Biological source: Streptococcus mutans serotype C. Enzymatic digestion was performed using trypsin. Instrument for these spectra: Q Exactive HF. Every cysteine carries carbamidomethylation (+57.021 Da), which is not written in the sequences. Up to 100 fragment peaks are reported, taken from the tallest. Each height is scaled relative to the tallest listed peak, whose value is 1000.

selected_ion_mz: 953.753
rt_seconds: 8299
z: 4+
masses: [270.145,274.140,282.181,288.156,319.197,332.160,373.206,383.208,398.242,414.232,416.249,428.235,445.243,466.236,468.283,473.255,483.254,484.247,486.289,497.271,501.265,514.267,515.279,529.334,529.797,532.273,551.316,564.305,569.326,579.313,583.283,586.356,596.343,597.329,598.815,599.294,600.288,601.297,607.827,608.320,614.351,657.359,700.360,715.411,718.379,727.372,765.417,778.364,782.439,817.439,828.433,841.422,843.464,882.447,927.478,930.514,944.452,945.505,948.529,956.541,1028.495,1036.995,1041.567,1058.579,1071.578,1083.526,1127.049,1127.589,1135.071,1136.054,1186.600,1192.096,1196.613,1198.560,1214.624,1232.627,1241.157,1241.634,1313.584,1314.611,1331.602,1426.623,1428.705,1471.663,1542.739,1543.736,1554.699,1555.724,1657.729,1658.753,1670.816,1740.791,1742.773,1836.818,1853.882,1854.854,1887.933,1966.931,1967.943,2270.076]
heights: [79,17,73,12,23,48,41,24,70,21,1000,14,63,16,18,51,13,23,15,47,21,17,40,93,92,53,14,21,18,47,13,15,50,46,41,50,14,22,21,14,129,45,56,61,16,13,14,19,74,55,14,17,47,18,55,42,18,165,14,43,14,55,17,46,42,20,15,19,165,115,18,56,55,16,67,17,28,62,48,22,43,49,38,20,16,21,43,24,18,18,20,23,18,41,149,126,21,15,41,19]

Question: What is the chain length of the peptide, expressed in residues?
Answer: Peptide length = 34 residues.

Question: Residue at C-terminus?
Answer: Lysine (K).

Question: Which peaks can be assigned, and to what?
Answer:
  319.197 y(3)
  416.249 y(4)
  529.334 y(5)
  715.411 y(6)
  843.464 y(7)
  956.541 y(8)
  1071.578 y(9)
  1186.600 y(10)
  1428.705 y(12)
  1542.739 y(13)
  1036.995 y(17)++
  1135.071 y(19)++
  1241.157 y(21)++
  501.265 b(5)
  614.351 b(6)
  782.439 b(8)
  945.505 b(9)
  1058.579 b(10)
  398.242 y(4)-H2O
  1028.495 y(17)-NH3++
  1232.627 y(21)-NH3++
  282.181 b(3)-H2O
  483.254 b(5)-H2O
  484.247 b(5)-NH3
  596.343 b(6)-H2O
  597.329 b(6)-NH3
  765.417 b(8)-NH3
  927.478 b(9)-H2O
  1041.567 b(10)-NH3
  1127.589 b(11)-H2O
  1214.624 b(12)-H2O
  586.356 a(6)
  270.145 int. PAT
  274.140 int. SSV
  288.156 int. TVS
  332.160 int. PAY
  373.206 int. SSVV
  383.208 int. PVW
  414.232 int. VSNL
  445.243 int. LPAY
  532.273 int. PAYIS
  727.372 int. PVWTDK
  1543.736 y(13) M+1

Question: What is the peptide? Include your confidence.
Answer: VTVSNLPAYISSVVIPVWTDKNNQDDIQWIPATK
Est. probability: 99%
Not ruled out: nothing close

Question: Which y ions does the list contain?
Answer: y3, y4, y5, y6, y7, y8, y9, y10, y12, y13, y17, y19 and y21.

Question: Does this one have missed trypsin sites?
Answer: Missed after K21; count 1.